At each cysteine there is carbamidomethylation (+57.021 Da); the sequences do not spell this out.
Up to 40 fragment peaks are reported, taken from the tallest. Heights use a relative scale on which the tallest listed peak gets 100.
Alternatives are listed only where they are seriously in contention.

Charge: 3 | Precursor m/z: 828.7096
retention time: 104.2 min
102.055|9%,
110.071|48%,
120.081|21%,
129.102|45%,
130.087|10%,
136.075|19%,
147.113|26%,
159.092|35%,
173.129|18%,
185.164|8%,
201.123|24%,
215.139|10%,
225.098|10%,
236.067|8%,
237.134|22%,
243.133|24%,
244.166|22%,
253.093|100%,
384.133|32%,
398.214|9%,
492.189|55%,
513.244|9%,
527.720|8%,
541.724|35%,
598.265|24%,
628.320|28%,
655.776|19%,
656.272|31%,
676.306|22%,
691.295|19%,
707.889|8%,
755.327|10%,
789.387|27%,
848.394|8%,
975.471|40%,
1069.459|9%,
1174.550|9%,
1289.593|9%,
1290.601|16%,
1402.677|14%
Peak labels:
253.093 b2
492.189 b8 2+
110.071 immonium H
129.102 y1-H2O
975.471 y7
159.092 immonium W
541.724 b9 2+
384.133 b3
656.272 b11 2+ iso1
789.387 y6
147.113 y1
598.265 b10 2+
201.123 int VT
676.306 y5
691.295 b12 2+
655.776 b11 2+
136.075 immonium Y
173.129 int VT-CO
1402.677 y11
755.327 b13 2+
225.098 a2
130.087 y1-NH3
1289.593 y10
398.214 y3
513.244 y4
Possible peptides: {"DHMVTM[+15.9949]HDVLDAQWLYDNHK": "98%"}
Calculated monoisotopic mass: 2483.0998 Da
Intensity explained: 77%
Taxon: Homo sapiens

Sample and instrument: organism=Homo sapiens. Experimental condition: method: Q Exactive, LC-MS/MS. The proteins were cleaved with trypsin. Tandem mass spectra were obtained by HCD.